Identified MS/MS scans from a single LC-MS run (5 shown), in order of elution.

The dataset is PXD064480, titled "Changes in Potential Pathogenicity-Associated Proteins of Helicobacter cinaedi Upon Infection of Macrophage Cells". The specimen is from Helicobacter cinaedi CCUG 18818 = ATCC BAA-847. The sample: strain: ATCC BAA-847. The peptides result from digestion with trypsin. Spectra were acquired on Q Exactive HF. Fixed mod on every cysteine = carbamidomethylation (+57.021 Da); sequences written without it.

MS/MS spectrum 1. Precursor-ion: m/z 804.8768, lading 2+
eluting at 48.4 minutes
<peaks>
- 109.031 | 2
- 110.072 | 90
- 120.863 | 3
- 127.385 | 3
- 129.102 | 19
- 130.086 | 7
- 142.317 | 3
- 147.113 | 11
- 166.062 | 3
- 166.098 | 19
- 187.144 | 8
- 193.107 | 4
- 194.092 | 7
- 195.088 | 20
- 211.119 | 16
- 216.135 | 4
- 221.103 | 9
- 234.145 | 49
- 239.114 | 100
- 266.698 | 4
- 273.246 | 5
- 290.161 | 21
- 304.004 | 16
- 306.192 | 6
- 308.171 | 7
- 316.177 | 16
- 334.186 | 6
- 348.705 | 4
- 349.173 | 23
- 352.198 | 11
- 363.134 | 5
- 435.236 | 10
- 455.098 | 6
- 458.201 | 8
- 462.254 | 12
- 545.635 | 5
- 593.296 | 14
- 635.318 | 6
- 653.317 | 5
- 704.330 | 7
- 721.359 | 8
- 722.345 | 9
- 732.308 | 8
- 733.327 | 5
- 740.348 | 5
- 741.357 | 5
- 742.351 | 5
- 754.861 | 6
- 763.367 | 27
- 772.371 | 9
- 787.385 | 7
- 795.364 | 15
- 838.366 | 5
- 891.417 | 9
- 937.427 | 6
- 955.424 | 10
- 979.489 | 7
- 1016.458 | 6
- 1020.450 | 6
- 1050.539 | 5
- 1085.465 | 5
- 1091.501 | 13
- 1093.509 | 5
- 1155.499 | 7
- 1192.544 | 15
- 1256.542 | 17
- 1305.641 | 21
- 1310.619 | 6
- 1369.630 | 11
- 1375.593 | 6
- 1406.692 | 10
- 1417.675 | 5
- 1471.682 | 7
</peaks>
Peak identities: 147.113 is y1, 234.145 is y2, 349.173 is y3, 462.254 is y4, 593.296 is y5, 721.359 is y6, 955.424 is y8, 1155.499 is y10, 1256.542 is y11, 1369.630 is y12, 239.114 is b2, 352.198 is b3, 653.317 is b6, 740.348 is b7, 129.102 is y1-H2O, 130.086 is y1-NH3, 216.135 is y2-H2O, 704.330 is y6-NH3, 891.417 is y8-CH4SO, 1091.501 is y10-CH4SO, 1192.544 is y11-CH4SO, 1305.641 is y12-CH4SO, 221.103 is b2-H2O, 334.186 is b3-H2O, 435.236 is b4-H2O, 635.318 is b6-H2O, 722.345 is b7-H2O, 211.119 is a2, 772.371 is prec-CH4SO²⁺, 795.364 is prec-H2O²⁺, 363.134 is SM[Oxidation]Q internal, 110.072 is imm(H), 741.357 is b7 13C
ID: HTITAESM[Oxidation]QMLDSK at M+1 99%
Mods: oxidation on M8
Chemical formula: C65H110N18O25S2
Intensity explained: 64%
Organism: Helicobacter cinaedi
Residues the ladder does not order: H1-T2, A5-E6

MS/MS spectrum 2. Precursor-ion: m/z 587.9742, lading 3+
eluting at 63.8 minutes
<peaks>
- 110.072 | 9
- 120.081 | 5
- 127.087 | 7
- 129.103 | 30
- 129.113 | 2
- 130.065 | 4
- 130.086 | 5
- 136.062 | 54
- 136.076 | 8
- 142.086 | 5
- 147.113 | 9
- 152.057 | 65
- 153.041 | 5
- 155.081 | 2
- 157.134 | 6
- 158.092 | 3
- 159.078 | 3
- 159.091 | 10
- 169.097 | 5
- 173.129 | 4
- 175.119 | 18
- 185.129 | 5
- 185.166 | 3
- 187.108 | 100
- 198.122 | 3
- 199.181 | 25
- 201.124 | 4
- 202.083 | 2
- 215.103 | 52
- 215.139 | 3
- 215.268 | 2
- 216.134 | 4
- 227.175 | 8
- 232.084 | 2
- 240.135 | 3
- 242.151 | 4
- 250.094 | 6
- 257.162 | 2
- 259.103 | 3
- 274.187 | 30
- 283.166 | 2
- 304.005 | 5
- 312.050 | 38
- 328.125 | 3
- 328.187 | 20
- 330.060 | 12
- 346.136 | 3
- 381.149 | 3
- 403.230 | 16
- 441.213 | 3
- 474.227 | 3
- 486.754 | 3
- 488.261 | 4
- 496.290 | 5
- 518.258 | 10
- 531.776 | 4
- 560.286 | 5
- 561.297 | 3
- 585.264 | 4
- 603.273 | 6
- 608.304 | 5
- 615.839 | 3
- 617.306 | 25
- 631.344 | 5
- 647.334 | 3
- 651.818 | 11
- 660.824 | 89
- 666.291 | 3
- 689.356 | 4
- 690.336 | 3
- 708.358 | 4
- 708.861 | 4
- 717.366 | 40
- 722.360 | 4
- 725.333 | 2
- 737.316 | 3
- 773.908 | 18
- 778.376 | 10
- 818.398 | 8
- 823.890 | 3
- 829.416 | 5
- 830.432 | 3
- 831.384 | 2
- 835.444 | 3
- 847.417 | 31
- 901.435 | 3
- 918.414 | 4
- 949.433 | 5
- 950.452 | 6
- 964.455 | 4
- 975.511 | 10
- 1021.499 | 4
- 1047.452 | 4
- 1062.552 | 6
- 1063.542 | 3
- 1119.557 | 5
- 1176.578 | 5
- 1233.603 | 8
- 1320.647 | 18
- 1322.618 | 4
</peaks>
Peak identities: 175.119 is y1, 274.187 is y2, 403.230 is y3, 518.258 is y4, 631.344 is y5, 847.417 is y7, 975.511 is y8, 488.261 is y8²⁺, 1062.552 is y9, 531.776 is y9²⁺, 1119.557 is y10, 560.286 is y10²⁺, 1176.578 is y11, 1233.603 is y12, 617.306 is y12²⁺, 1320.647 is y13, 660.824 is y13²⁺, 717.366 is y14²⁺, 773.908 is y15²⁺, 215.103 is b2, 328.187 is b3, 158.092 is y1-NH3, 257.162 is y2-NH3, 608.304 is y12-H2O²⁺, 651.818 is y13-H2O²⁺, 708.358 is y14-H2O²⁺, 187.108 is a2, 173.129 is IS-CO internal, 198.122 is SK-H2O internal, 199.181 is II-CO internal, 201.124 is IS internal, 202.083 is SGG internal, 216.134 is SK internal, 227.175 is II internal, 259.103 is SGGG internal, 129.113 is imm(R), 708.861 is y14-H2O²⁺ 13C
ID: DVIISGGGSKESIDEVR at M+1 99%
Mods: none
Chemical formula: C73H125N21O29
Intensity explained: 57%
Organism: Helicobacter cinaedi
Residues the ladder does not order: D1-V2, E11-S12

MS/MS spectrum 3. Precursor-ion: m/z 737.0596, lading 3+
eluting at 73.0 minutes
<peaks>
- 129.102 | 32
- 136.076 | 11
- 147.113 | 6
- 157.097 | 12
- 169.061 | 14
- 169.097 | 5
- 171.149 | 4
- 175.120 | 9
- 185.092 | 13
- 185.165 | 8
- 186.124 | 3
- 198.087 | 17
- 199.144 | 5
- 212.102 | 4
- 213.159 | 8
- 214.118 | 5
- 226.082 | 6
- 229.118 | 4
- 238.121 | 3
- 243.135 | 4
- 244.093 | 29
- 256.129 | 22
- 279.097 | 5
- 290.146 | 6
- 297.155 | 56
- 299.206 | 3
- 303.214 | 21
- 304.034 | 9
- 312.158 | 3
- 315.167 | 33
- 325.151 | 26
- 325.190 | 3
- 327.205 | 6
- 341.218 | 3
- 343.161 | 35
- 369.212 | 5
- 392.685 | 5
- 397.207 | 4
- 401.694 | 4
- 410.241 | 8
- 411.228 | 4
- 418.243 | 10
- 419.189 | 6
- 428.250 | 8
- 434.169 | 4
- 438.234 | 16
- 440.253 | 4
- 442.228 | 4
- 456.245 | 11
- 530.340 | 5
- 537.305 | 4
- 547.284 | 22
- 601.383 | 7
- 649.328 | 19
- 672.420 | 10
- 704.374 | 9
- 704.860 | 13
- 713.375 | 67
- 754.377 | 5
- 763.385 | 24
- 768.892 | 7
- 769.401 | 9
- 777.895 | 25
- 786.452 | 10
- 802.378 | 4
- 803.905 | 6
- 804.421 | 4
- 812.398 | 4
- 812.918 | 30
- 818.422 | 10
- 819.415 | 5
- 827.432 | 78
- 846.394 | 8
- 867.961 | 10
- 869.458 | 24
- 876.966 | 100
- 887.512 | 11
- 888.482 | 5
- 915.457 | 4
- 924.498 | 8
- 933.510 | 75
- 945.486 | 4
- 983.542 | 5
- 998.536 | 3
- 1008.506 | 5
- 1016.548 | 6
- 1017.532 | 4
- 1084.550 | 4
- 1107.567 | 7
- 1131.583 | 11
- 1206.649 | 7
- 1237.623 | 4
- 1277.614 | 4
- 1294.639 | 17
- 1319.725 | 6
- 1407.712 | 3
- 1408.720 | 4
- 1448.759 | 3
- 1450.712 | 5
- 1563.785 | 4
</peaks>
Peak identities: 147.113 is y1, 303.214 is y2, 418.243 is y3, 547.284 is y4, 846.394 is y7, 713.375 is y12²⁺, 777.895 is y13²⁺, 827.432 is y14²⁺, 876.966 is y15²⁺, 933.510 is y16²⁺, 244.093 is b3, 343.161 is b4, 456.245 is b5, 129.102 is y1-H2O, 1408.720 is y12-NH3, 704.374 is y12-H2O²⁺, 704.860 is y12-NH3²⁺, 768.892 is y13-H2O²⁺, 818.422 is y14-H2O²⁺, 867.961 is y15-H2O²⁺, 924.498 is y16-H2O²⁺, 169.061 is b2-H2O, 226.082 is b3-H2O, 325.151 is b4-H2O, 438.234 is b5-H2O, 537.305 is b6-H2O, 315.167 is a4, 428.250 is a5, 157.097 is GV internal, 171.149 is VV-CO internal, 185.092 is PS internal, 185.165 is VI-CO internal, 199.144 is VV internal, 212.102 is PN internal, 213.159 is VI internal, 214.118 is GGV internal, 229.118 is VE internal, 325.190 is PNL internal, 327.205 is NLV internal
ID: EGGVIVVEPNLVRPSDEDRK at M+1 99%
Mods: none
Chemical formula: C94H158N28O33
Intensity explained: 60%
Organism: Helicobacter cinaedi
Residues the ladder does not order: E1-G3, P9-R13, P14-D16

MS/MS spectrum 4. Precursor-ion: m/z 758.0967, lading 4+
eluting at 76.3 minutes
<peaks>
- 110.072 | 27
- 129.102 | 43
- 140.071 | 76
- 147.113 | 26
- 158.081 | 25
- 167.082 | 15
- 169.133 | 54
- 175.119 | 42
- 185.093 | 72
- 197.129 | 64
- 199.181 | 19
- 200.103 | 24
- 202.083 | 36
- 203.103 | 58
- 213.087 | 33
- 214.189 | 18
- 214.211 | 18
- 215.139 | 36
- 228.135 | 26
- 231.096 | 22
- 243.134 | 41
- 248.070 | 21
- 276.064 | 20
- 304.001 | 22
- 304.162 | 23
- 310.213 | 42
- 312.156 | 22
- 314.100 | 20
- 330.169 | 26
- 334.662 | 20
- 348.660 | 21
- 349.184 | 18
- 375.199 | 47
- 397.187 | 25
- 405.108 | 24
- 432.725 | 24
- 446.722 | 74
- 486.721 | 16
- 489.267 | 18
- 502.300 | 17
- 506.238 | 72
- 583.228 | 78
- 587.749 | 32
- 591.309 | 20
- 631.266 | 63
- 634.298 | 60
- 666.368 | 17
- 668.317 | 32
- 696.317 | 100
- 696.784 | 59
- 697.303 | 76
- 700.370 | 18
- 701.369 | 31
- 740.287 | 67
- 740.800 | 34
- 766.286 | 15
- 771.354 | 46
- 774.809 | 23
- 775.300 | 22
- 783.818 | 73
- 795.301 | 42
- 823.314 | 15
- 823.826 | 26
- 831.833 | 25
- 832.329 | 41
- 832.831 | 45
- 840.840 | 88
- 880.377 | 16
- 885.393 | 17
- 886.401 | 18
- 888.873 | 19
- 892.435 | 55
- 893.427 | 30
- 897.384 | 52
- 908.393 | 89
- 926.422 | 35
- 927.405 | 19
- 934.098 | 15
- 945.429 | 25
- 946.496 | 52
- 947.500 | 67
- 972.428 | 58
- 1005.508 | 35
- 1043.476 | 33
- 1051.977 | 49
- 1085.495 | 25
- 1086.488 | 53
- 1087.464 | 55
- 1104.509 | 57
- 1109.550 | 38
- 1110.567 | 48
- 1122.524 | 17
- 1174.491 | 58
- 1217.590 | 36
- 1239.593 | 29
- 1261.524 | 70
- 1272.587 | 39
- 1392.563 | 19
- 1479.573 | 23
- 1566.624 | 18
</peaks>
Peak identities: 175.119 is y1, 304.162 is y2, 375.199 is y3, 506.238 is y4, 634.298 is y5, 771.354 is y6, 885.393 is y7, 972.428 is y8, 486.721 is y8²⁺, 1087.464 is y9, 1174.491 is y10, 587.749 is y10²⁺, 1261.524 is y11, 631.266 is y11²⁺, 1392.563 is y12, 696.784 is y12²⁺, 1566.624 is y14, 783.818 is y14²⁺, 840.840 is y15²⁺, 897.384 is y16²⁺, 1051.977 is y19²⁺, 231.096 is b2, 1122.524 is b10, 774.809 is y14-H2O²⁺, 775.300 is y14-NH3²⁺, 831.833 is y15-H2O²⁺, 832.329 is y15-NH3²⁺, 888.873 is y16-NH3²⁺, 1043.476 is y19-NH3²⁺, 213.087 is b2-H2O, 795.301 is b7-H2O, 908.393 is b8-H2O, 1104.509 is b10-H2O, 1217.590 is b11-H2O, 203.103 is a2, 167.082 is PS-H2O internal, 169.133 is PV-CO internal, 185.093 is PS internal, 197.129 is PV internal, 202.083 is NS internal, 228.135 is IN internal, 310.213 is IPV internal, 583.228 is PSTCH internal, 696.317 is PSTCHI internal, 110.072 is imm(H), 832.831 is y15-NH3²⁺ 13C, 886.401 is y7 13C
ID: ETPSTCHIPVIINSSMSSDSNHQMAER at M+1 99%
Mods: only the fixed ones
Chemical formula: C122H198N38O46S3
Intensity explained: 56%
Residues the ladder does not order: E1-T2, P3-I8, P9-V10

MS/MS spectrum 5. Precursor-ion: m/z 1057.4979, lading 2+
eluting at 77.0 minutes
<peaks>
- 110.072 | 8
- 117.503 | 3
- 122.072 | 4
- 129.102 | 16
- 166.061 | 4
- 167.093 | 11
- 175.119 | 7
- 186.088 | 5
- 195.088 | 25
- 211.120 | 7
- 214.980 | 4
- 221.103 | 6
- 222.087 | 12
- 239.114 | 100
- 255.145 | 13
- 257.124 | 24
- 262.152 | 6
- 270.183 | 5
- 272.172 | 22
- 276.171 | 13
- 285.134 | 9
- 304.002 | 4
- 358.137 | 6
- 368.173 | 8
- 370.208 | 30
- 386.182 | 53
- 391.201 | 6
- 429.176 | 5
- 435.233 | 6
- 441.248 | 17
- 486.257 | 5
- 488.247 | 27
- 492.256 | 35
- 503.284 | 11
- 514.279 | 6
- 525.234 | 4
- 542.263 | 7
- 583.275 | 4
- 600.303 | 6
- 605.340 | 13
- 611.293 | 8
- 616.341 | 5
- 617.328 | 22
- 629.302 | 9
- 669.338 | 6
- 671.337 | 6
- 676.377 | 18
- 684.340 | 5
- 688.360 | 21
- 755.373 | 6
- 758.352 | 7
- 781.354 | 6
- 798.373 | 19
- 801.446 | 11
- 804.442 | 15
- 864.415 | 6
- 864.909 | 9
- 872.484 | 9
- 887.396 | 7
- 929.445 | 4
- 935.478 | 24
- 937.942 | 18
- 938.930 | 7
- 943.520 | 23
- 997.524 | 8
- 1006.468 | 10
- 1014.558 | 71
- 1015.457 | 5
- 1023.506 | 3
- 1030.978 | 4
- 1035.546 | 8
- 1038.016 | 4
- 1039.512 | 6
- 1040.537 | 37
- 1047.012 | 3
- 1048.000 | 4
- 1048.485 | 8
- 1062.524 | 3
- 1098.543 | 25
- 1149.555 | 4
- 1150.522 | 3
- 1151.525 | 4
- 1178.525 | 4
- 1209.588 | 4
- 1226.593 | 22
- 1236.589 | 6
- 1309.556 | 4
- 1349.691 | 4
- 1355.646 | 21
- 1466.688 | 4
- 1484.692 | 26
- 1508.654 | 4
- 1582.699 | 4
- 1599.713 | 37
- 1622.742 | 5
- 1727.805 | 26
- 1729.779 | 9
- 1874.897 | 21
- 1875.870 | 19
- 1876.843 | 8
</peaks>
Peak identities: 175.119 is y1, 272.172 is y2, 435.233 is y3, 492.256 is y4, 605.340 is y5, 676.377 is y6, 804.442 is y7, 935.478 is y8, 1098.543 is y9, 1226.593 is y10, 1355.646 is y11, 1484.692 is y12, 1599.713 is y13, 1727.805 is y14, 864.415 is y14²⁺, 1874.897 is y15, 937.942 is y15²⁺, 1006.468 is y16²⁺, 239.114 is b2, 386.182 is b3, 514.279 is b4, 629.302 is b5, 758.352 is b6, 887.396 is b7, 1015.457 is b8, 1178.525 is b9, 1309.556 is b10, 1508.654 is b12, 255.145 is y2-NH3, 1209.588 is y10-NH3, 1466.688 is y12-H2O, 1582.699 is y13-NH3, 221.103 is b2-H2O, 368.173 is b3-H2O, 611.293 is b5-H2O, 211.120 is a2, 1150.522 is a9, 1048.000 is prec-H2O²⁺, 1048.485 is prec-NH3²⁺, 276.171 is FK internal, 285.134 is HF internal, 370.208 is QAIG internal, 391.201 is FKD internal, 110.072 is imm(H), 864.909 is y14²⁺ 13C, 1151.525 is a9 13C
ID: THFKDEEQYMQAIGYPR at M+1 99%
Mods: none
Chemical formula: C94H137N25O29S
Intensity explained: 55%
Residues the ladder does not order: none